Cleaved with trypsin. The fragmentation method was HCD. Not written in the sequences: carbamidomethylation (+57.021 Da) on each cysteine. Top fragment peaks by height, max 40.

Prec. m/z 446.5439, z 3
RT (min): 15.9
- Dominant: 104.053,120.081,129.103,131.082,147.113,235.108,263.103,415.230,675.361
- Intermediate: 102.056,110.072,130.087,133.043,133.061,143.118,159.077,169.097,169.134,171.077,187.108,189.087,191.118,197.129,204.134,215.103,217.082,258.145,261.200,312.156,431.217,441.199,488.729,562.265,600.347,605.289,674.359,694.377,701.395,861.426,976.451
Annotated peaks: 147.113 = y1+, 204.134 = y2+, 415.230 = y4+, 600.347 = y6+, 701.395 = y7+, 861.426 = y8+, 431.217 = y8++, 976.451 = y9+, 488.729 = y9++, 562.265 = y10++, 215.103 = b2+, 129.103 = y1-H2O+, 130.087 = y1-NH3+, 187.108 = a2+, 120.081 = imm. F, 133.043 = imm. C(cam)
Possible peptides:
#1 VDFDCTGKPNGK (confidence 99%)
PTMs: only the fixed ones; Molecular formula: C56H88N16O20S; Calculated mass: 1336.6082 Da; Error: +1.3 ppm; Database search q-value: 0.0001; Order not shown by the fragments: V1-D2, G7-K8, P9-N10